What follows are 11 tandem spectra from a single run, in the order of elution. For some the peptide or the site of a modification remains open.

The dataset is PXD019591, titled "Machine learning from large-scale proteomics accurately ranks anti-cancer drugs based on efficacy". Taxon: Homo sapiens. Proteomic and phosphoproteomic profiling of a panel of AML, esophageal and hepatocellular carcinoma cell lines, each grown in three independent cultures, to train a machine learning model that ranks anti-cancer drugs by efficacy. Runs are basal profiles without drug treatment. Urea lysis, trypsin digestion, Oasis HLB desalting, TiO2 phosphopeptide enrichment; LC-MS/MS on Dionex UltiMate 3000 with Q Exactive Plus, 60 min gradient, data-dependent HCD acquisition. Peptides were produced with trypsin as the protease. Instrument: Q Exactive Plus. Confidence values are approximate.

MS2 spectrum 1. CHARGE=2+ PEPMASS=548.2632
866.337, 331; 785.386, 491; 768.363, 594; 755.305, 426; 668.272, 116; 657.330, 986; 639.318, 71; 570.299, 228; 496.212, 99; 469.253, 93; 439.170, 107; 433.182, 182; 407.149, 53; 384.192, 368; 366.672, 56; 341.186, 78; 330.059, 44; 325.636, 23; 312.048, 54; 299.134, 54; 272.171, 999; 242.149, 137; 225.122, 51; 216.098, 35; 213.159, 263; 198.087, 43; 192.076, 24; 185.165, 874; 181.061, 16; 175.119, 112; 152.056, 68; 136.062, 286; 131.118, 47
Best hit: VLQSTQS[Phospho]PR
Match confidence: confident, 99%
Competing matches: -
Modifications: phosphorylation on S7; Calculated mass: 1094.5121 Da; Error: -0.3 ppm; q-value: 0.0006; Protein match: PALM2-AKAP2 fusion protein (PALM2AKAP2, Q9Y2D5)
Ions assigned: {"272.171": "y2", "657.330": "y6-98", "185.165": "a2", "785.386": "y7-98", "755.305": "y6", "866.337": "y7-17", "213.159": "b2", "570.299": "y5-98", "433.182": "y7-18^2", "242.149": "LQ internal", "668.272": "y5", "175.119": "y1", "439.170": "y3", "469.253": "y4-98", "198.087": "QS-18 internal", "216.098": "QS internal", "325.636": "y5-18^2"}

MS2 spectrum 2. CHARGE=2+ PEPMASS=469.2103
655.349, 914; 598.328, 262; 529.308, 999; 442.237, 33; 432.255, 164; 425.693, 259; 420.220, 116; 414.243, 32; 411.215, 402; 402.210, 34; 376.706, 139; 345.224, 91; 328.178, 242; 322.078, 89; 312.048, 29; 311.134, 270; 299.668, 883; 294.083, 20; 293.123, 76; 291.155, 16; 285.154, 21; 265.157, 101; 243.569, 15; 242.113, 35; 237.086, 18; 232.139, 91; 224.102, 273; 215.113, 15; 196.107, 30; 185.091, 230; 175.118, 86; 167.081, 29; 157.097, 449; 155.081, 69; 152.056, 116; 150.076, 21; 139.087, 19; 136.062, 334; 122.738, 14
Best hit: SPGS[Phospho]PSLGR
Match confidence: confident, 99%
Competing matches: -
Modifications: phosphorylation on S4; Calculated mass: 936.4066 Da; Error: -0.6 ppm; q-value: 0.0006; Protein match: Tensin-1 (TNS1, Q9HBL0)
Ions assigned: {"529.308": "y5", "655.349": "y7-98", "299.668": "y6-98^2", "157.097": "a2", "224.102": "b3-18", "311.134": "b4-98", "598.328": "y6-98", "425.693": "y8^2", "328.178": "y7-98^2", "185.091": "b2", "432.255": "y4", "376.706": "y8-98^2", "420.220": "p-98^2", "265.157": "y5^2", "232.139": "y2", "345.224": "y3", "322.078": "PGS[Phospho] internal", "175.118": "y1", "155.081": "PG internal", "242.113": "b3", "414.243": "y4-18", "167.081": "b2-18", "215.113": "y2-17"}

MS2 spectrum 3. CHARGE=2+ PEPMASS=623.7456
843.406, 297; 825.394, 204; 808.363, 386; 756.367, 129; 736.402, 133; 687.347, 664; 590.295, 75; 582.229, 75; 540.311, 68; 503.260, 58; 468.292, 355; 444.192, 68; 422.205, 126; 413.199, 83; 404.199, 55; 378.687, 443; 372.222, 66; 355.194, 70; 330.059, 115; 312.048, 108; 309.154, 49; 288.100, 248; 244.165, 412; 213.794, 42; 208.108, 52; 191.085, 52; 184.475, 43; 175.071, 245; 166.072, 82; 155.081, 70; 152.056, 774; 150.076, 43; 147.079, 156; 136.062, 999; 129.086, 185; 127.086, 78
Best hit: SSMSS[Phospho]PSMQPK
Match confidence: confident, 98%
Competing matches: -
Modifications: phosphorylation on S5; Calculated mass: 1245.4771 Da; Error: -0.3 ppm; Protein match: Liprin-alpha-1 (PPFIA1, Q13136)
Ions assigned: {"687.347": "y6", "378.687": "y7-98^2", "244.165": "y2", "843.406": "y8-98", "288.100": "b3-18", "175.071": "b2", "756.367": "y7-98", "422.205": "y8-98^2", "590.295": "y5", "355.194": "y3-17", "444.192": "PSMQ internal", "372.222": "y3", "503.260": "y4"}

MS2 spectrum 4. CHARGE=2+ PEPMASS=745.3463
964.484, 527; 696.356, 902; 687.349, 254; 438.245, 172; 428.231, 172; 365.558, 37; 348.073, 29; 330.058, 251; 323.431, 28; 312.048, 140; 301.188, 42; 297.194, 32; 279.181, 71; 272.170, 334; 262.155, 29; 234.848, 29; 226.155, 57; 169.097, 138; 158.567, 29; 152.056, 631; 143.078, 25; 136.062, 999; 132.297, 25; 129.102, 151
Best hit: KPAMPQDSVPS[Phospho]PR
Match confidence: leaning, 80%
Competing matches: other - doubtful, 20%
Ions assigned: {"696.356": "p-98^2", "964.484": "y9-98", "272.170": "y2", "438.245": "y4-98", "428.231": "b4", "169.097": "PA internal", "279.181": "b3-18", "226.155": "b2", "297.194": "b3"}

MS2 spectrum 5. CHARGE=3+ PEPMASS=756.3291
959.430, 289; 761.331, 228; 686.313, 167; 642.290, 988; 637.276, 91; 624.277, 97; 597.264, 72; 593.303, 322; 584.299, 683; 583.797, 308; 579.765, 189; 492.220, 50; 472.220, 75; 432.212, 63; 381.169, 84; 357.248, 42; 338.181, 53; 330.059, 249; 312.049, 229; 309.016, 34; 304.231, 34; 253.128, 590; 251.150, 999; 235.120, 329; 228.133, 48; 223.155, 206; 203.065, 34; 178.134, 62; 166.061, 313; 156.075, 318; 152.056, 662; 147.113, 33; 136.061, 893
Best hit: LHSDSGISVDSQS[Phospho]LHDQQPH
Match confidence: leaning, 65%
Competing matches: LHSDSGISVDS[Phospho]QSLHDQQPH - doubtful, 30%
The fragments leave the site open.
Protein match: Tumor necrosis factor receptor superfamily member 16 (NGFR, P08138)
Ions assigned under the best match: {"251.150": "b2", "253.128": "y2", "235.120": "y2-18", "156.075": "y1", "761.331": "y6", "223.155": "a2", "579.765": "y10-98^2", "624.277": "y5", "637.276": "y11-98^2", "381.169": "y6^2", "472.220": "y8-98^2", "597.264": "b6", "338.181": "b3", "492.220": "y4-17"}

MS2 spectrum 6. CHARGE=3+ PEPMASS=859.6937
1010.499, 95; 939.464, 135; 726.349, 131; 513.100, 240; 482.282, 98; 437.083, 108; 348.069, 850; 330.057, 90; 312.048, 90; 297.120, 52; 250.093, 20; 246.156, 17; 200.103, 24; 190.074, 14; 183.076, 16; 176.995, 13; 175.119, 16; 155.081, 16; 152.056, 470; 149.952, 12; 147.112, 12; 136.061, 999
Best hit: QANYGFS[Phospho]NDGASSSTANVEDVHAR
Match confidence: doubtful, 20%
Competing matches: QANYGFSNDGAS[Phospho]SSTANVEDVHAR - doubtful, 20%; QANYGFSNDGASS[Phospho]STANVEDVHAR - doubtful, 20%; QANYGFSNDGASSS[Phospho]TANVEDVHAR - doubtful, 15%; other - doubtful, 25%
The fragments leave the site open.
Ions assigned under the best match: {"939.464": "y8", "726.349": "y6", "482.282": "y4", "1010.499": "y9", "297.120": "b3-17", "200.103": "b2", "246.156": "y2", "183.076": "b2-17", "175.119": "y1"}

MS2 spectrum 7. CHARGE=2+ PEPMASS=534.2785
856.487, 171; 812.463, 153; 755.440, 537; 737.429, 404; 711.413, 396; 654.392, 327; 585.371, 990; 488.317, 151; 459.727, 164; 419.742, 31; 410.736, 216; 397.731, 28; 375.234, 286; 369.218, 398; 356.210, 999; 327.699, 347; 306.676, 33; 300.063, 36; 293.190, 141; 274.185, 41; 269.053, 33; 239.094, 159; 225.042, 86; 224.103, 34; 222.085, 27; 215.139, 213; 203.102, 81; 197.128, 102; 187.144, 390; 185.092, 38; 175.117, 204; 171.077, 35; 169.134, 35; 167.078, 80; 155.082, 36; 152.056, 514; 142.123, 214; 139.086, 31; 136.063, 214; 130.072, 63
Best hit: ITTS[Phospho]PITVR
Match confidence: confident, 99%
Competing matches: -
Modifications: phosphorylation on S4; Calculated mass: 1066.5424 Da; Error: +0.1 ppm; Protein match: Serine/threonine-protein kinase LATS1 (LATS1, O95835)
Ions assigned: {"585.371": "y5", "755.440": "y7-98", "187.144": "a2", "327.699": "y6-98^2", "654.392": "y6-98", "375.234": "y3", "215.139": "b2", "175.117": "y1", "856.487": "y8-98", "488.317": "y4", "293.190": "y5^2", "197.128": "b2-18", "203.102": "TT internal", "274.185": "y2", "185.092": "TT-18 internal", "269.053": "TS[Phospho] internal"}

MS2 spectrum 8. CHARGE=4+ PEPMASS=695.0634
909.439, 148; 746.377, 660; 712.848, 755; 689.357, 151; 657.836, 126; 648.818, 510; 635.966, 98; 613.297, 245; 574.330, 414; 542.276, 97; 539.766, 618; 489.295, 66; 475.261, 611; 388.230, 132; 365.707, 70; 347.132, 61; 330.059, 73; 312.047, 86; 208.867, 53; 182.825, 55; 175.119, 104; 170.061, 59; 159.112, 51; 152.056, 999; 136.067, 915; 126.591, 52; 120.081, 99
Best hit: N[Deamidated]GLHRPVS[Phospho]TDFAQYNSYGDVSGGVR
Match confidence: leaning, 75%
Competing matches: NGLHRPVS[Phospho]TDFAQYN[Deamidated]SYGDVSGGVR - doubtful, 10%; other - doubtful, 15%
Protein match: Actin-binding LIM protein 1 (ABLIM1, O14639)
Ions assigned under the best match: {"746.377": "y8", "475.261": "y5", "574.330": "y6", "689.357": "y7", "909.439": "y9", "388.230": "y4", "175.119": "y1", "120.081": "immonium F"}

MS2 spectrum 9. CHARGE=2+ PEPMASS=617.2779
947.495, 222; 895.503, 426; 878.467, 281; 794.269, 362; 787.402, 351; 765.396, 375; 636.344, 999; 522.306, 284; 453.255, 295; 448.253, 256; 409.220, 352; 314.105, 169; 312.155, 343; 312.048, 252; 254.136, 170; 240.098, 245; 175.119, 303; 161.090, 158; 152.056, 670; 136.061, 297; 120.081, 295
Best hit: TSS[Phospho]LENIFSR
Match confidence: leaning, 75%
Competing matches: TS[Phospho]SLENIFSR - doubtful, 15%; T[Phospho]SSLENIFSR - doubtful, 10%
The fragments leave the site open.
Protein match: TBC1 domain family member 4 (TBC1D4, O60343)
Ions assigned under the best match: {"636.344": "y5", "765.396": "y6", "409.220": "y3", "175.119": "y1", "120.081": "immonium F", "522.306": "y4", "878.467": "y7", "947.495": "y8-98", "161.090": "a2"}

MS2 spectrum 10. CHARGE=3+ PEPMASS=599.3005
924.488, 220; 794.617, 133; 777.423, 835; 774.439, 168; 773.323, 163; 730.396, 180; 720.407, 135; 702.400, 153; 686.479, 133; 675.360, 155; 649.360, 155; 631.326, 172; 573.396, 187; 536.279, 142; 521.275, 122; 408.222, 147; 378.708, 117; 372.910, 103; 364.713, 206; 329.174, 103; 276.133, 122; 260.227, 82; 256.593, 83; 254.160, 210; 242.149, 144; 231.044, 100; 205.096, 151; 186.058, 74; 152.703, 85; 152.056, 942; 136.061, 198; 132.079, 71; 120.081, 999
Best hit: RPPTS[Phospho]PGVFGALQNFK
Match confidence: fairly confident, 85%
Competing matches: RPPT[Phospho]SPGVFGALQNFK - doubtful, 15%
The fragments leave the site open.
Modifications: phosphorylation on S5; Calculated mass: 1794.8818 Da; Error: -1.2 ppm; Protein match: Lysine-specific demethylase PHF2 (PHF2, O75151)
Ions assigned under the best match: {"120.081": "immonium F", "777.423": "y7", "924.488": "y8", "254.160": "b2", "773.323": "b7", "675.360": "b7-98", "649.360": "y5", "205.096": "FG internal", "408.222": "y3", "242.149": "LQ internal", "536.279": "y4", "720.407": "y6", "521.275": "b5-98", "276.133": "FGA internal"}

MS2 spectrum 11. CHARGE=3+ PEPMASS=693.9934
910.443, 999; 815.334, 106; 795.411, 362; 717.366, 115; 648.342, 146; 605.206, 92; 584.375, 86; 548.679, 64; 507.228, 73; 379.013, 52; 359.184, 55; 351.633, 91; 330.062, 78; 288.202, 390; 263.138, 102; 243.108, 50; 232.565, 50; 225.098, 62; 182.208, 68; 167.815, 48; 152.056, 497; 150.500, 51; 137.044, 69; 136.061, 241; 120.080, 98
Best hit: SHS[Phospho]VGGPLQNIDFTQRPF
Match confidence: leaning, 75%
Competing matches: S[Phospho]HSVGGPLQNIDFTQRPF - doubtful, 10%
The fragments leave the site open.
Protein match: DENN domain-containing protein 4C (DENND4C, Q5VZ89)
Ions assigned under the best match: {"910.443": "y7", "795.411": "y6", "648.342": "y5", "717.366": "b8-98", "815.334": "b8", "263.138": "y2", "120.080": "immonium F", "605.206": "b6", "351.633": "b7^2", "507.228": "b6-98", "225.098": "b2", "359.184": "b8-98^2", "243.108": "QN internal"}